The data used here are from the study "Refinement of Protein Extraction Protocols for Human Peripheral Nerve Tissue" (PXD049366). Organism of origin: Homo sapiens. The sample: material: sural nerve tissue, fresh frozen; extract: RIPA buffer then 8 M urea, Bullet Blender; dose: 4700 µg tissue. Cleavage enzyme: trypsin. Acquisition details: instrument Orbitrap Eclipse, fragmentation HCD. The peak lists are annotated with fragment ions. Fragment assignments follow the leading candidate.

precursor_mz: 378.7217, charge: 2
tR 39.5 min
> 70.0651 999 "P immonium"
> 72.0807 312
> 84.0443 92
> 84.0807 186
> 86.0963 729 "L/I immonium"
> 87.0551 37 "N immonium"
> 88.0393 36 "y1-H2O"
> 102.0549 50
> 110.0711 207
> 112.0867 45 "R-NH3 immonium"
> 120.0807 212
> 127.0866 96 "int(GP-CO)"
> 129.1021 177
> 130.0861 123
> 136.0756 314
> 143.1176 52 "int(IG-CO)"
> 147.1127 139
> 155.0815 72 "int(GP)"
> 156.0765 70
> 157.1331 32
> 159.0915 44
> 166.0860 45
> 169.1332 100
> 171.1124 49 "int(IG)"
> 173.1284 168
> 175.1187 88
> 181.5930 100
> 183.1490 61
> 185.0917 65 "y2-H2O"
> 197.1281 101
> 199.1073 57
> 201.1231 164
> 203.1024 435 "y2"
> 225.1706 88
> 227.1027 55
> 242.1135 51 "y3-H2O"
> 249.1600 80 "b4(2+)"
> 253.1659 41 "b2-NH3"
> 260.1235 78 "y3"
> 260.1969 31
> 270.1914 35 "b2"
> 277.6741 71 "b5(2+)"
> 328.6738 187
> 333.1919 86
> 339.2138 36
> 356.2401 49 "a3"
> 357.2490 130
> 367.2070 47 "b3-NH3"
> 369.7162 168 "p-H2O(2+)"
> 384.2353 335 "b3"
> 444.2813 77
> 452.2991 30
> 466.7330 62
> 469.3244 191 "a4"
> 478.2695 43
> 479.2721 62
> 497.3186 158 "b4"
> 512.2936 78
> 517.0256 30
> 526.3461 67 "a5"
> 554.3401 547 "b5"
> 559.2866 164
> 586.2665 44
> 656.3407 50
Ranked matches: {"RLNIGPS": "moderate"}
Precursor neutral mass: 755.429 Da